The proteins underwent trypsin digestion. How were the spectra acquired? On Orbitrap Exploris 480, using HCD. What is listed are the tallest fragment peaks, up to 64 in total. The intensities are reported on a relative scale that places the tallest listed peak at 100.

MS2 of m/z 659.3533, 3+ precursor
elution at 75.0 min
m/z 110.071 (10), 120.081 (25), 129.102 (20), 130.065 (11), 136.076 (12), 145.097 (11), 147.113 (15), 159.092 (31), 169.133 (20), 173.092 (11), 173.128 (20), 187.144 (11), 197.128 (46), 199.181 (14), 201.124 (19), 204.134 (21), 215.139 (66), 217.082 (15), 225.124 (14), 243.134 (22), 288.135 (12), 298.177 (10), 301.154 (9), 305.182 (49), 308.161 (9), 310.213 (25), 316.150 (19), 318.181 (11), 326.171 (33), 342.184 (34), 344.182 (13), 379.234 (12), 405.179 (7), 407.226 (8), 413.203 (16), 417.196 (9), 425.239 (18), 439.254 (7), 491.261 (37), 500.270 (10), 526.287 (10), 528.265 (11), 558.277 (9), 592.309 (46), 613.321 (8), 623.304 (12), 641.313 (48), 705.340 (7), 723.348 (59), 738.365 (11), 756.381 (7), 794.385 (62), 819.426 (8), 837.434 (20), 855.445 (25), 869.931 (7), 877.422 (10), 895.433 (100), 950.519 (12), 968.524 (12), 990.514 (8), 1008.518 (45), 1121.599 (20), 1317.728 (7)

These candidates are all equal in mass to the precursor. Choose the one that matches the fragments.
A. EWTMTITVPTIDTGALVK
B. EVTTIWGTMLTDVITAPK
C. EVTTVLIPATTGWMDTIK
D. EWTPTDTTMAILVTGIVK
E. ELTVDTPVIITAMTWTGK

E (ELTVDTPVIITAMTWTGK).

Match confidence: 99%
Fragment assignments: 129.102 is y1-H2O; 145.097 is TA-CO internal; 147.113 is y1; 159.092 is immonium W; 169.133 is PV-CO internal; 173.092 is TA internal; 173.128 is TV-CO internal; 197.128 is PV internal; 201.124 is TV internal; 204.134 is y2; 215.139 is a2; 217.082 is DT internal; 225.124 is b2-H2O; 243.134 is b2; 288.135 is TW internal; 298.177 is TPV internal; 305.182 is y3; 310.213 is PVI internal; 316.150 is TVD internal; 326.171 is b3-H2O; 344.182 is b3; 405.179 is TAMT internal; 413.203 is VDTP internal; 417.196 is TVDT internal; 425.239 is b4-H2O; 491.261 is y4; 558.277 is b5; 592.309 is y5; 641.313 is b6-H2O; 705.340 is y6-H2O; 723.348 is y6; 738.365 is b7-H2O; 756.381 is b7; 794.385 is y7; 837.434 is b8-H2O; 855.445 is b8; 877.422 is y8-H2O; 895.433 is y8; 950.519 is b9-H2O; 968.524 is b9; 990.514 is y9-H2O; 1008.518 is y9; 1121.599 is y10; 1317.728 is y12